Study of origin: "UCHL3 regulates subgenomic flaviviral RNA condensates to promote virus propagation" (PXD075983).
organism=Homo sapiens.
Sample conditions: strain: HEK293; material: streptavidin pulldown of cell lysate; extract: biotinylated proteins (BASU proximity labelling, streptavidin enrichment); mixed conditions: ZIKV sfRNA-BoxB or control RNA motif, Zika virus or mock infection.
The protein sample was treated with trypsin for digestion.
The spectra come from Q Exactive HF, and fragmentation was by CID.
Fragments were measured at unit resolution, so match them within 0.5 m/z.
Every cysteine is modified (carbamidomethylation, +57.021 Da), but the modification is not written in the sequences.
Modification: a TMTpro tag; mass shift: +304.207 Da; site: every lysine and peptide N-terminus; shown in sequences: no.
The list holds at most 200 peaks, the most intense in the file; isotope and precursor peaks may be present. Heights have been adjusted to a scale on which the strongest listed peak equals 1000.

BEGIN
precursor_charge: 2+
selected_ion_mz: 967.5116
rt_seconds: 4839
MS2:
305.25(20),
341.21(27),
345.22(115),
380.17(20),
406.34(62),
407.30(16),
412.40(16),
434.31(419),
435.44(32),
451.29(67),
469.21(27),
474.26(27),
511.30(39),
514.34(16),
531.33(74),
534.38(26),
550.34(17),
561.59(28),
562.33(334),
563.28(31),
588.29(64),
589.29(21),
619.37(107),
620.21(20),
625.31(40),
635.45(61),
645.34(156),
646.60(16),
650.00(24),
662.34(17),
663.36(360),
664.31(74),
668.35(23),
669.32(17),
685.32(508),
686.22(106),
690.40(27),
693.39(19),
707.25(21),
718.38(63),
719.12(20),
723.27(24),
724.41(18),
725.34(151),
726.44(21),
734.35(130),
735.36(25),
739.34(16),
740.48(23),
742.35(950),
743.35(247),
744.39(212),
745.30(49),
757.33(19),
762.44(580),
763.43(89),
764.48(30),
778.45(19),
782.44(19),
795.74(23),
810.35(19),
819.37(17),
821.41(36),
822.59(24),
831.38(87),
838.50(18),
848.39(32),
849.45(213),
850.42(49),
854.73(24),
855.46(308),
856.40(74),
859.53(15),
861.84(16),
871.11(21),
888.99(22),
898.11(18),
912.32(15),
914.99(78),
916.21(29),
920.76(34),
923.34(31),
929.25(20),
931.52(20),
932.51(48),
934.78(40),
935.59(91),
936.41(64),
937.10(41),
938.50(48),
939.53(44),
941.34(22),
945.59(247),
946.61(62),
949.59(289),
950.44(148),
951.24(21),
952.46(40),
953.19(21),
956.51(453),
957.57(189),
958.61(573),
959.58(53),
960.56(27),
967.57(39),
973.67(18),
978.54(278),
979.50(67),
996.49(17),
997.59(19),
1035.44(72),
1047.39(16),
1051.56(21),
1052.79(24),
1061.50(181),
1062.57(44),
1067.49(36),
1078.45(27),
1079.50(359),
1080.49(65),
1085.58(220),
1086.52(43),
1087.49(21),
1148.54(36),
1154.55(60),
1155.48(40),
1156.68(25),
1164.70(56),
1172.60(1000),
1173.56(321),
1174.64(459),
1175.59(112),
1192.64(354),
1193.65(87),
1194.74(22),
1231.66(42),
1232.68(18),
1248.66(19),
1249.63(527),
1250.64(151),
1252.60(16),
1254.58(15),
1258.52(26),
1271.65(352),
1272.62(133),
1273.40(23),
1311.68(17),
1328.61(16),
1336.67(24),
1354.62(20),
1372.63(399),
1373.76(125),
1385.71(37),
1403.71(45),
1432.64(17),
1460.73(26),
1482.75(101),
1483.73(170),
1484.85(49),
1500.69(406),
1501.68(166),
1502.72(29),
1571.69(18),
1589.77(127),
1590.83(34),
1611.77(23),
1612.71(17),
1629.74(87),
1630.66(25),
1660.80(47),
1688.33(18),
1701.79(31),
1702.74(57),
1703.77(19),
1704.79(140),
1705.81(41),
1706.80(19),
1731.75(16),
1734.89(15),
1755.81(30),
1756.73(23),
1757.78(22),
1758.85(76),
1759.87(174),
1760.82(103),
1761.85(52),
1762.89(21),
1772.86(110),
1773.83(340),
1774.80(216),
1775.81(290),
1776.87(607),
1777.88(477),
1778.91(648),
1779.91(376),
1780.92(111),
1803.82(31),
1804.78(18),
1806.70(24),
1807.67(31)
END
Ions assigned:
345.22,y3+ +AVR
474.26,y4+ +E
531.33,y5+ +G
588.29,y6+ +G
685.32,y7+ +P
742.35,y8+ +G
855.46,y9+ +L
956.51,y10+ +T
1085.58,y11+ +E
1172.60,y12+ +S
1271.65,y13+ +V
1372.63,y14+ +T
1500.69,y15+ +Q
434.31,b1+ +E
562.33,b2+ +Q
663.36,b3+ +T
762.44,b4+ +V
849.45,b5+ +S
978.54,b6+ +E
1079.50,b7+ +T
1192.64,b8+ +L
1249.63,b9+ +G
1403.71,b11+ +PG
1460.73,b12+ +G
1589.77,b13+ +E
1660.80,b14+ +A
1759.87,b15+ +V
668.35,y7-NH3+
725.34,y8-NH3+
938.50,y10-H2O+
1067.49,y11-H2O+
1154.55,y12-H2O+
1482.75,y15-H2O+
1483.73,y15-NH3+
645.34,b3-H2O+
831.38,b5-H2O+
1061.50,b7-H2O+
1174.64,b8-H2O+
1231.66,b9-H2O+
1385.71,b11-H2O+
406.34,a1+
635.45,a3+
734.35,a4+
821.41,a5+
1051.56,a7+
958.61,precursor-H2O++
435.44,b1+ 13C
563.28,b2+ 13C
589.29,y6+ 13C
664.31,b3+ 13C
686.22,y7+ 13C
726.44,y8-NH3+ 13C
743.35,y8+ 13C
763.43,b4+ 13C
850.42,b5+ 13C
856.40,y9+ 13C
957.57,y10+ 13C
979.50,b6+ 13C
1080.49,b7+ 13C
1086.52,y11+ 13C
1173.56,y12+ 13C
1193.65,b8+ 13C
1250.64,b9+ 13C
1272.62,y13+ 13C
1373.76,y14+ 13C
1484.85,y15-NH3+ 13C
1501.68,y15+ 13C
1590.83,b13+ 13C
1760.82,b15+ 13C
Best candidate: EQTVSETLGPGGEAVR
Certainty: secure
Modifications: only the fixed ones
Monoisotopic mass: 1933.0077 Da
Share of listed intensity explained: 63%
Order not fixed by the main ion series: none